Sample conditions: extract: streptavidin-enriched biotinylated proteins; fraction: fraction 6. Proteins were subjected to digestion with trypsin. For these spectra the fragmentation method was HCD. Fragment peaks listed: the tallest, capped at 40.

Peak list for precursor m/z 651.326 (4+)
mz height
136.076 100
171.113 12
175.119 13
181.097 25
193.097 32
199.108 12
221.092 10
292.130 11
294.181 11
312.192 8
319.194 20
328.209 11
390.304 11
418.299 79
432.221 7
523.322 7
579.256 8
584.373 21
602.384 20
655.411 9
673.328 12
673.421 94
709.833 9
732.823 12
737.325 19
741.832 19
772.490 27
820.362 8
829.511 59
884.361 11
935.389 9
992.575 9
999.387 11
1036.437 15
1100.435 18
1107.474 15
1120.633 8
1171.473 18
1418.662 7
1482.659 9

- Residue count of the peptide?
  21 amino acid residues.

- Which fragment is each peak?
  136.076 is imm. Y, 171.113 is int AV, 175.119 is y1, 181.097 is int PT-18, 193.097 is int GY-28, 199.108 is int PT, 221.092 is int GY, 292.130 is int YQ, 294.181 is int PTL-18, 312.192 is int PTL, 390.304 is a1, 418.299 is b1, 432.221 is y3, 579.256 is y4, 584.373 is b3-18, 602.384 is b3, 655.411 is b4-18, 673.328 is y6-64, 673.421 is b4, 709.833 is y13-64^2, 732.823 is y13-18^2, 737.325 is y6, 741.832 is y13^2, 772.490 is b5, 820.362 is y7-64, 829.511 is b6, 884.361 is y7, 935.389 is y8-64, 992.575 is b7, 999.387 is y8, 1036.437 is y9-64, 1100.435 is y9, 1107.474 is y10-64, 1120.633 is b8, 1171.473 is y10, 1418.662 is y13-64, 1482.659 is y13

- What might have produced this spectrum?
  * (tmtpro)-IPSAVGYQPTLATDM(ox)GTM(ox)QER - 99%

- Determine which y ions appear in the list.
  y1, y3, y4, y6, y7, y8, y9, y10 and y13.

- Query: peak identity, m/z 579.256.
  You are looking at y4 at m/z 579.256, which corresponds to the last 4 residues (MQER), charge 1+.